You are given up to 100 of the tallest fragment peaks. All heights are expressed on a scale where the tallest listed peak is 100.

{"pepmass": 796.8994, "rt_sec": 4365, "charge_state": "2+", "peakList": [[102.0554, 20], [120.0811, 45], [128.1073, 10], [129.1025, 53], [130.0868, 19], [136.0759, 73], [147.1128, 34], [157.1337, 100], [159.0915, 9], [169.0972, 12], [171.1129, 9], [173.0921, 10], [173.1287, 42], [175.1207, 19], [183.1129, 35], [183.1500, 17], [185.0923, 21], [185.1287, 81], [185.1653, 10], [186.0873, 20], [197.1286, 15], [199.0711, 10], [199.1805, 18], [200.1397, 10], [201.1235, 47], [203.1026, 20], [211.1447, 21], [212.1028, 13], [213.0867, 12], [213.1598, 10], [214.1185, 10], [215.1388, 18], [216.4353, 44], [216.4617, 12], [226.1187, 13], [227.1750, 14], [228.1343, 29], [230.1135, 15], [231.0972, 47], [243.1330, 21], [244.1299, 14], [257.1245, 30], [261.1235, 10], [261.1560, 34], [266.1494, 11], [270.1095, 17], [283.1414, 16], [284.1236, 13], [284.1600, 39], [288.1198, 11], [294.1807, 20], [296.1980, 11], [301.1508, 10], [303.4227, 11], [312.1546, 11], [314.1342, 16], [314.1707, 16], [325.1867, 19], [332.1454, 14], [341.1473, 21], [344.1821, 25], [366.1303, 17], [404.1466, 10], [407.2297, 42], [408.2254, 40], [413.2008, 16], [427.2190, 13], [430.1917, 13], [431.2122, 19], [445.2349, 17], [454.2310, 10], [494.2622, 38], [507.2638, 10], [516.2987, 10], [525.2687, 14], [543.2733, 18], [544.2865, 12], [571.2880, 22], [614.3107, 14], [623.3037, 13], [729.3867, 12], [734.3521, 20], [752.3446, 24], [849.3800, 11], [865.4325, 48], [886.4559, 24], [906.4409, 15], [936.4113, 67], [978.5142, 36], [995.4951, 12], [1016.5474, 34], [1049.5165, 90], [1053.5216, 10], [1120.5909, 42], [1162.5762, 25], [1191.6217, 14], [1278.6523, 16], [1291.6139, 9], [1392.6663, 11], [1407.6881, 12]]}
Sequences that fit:
1) VTTELLSDYYFNK - confident
Calculated mass: 1591.7770 Da; Mass error: +4.6 ppm; Intensity explained: 34%; Backbone bonds with an ion: 10 of 12; Residues the ladder does not order: V1-T2
What each peak is:
| m/z | ion |
|---|---|
| 102.0554 | immonium E |
| 120.0811 | immonium F |
| 129.1025 | y1-H2O |
| 130.0868 | y1-NH3 |
| 136.0759 | immonium Y |
| 147.1128 | y1 |
| 173.1287 | a2 |
| 183.1129 | b2-H2O |
| 201.1235 | b2 |
| 244.1299 | y2-NH3 |
| 261.1560 | y2 |
| 284.1600 | b3-H2O |
| 314.1342 | internal TTE-H2O |
| 332.1454 | internal TTE |
| 344.1821 | internal TEL |
| 366.1303 | internal SDY |
| 408.2254 | y3 |
| 413.2008 | b4-H2O |
| 431.2122 | b4 |
| 571.2880 | y4 |
| 734.3521 | y5 |
| 849.3800 | y6 |
| 936.4113 | y7 |
| 1162.5762 | y9 |
| 1291.6139 | y10 |
| 1392.6663 | y11 |

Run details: Digestion was done with trypsin. The technique used to fragment the peptides was HCD.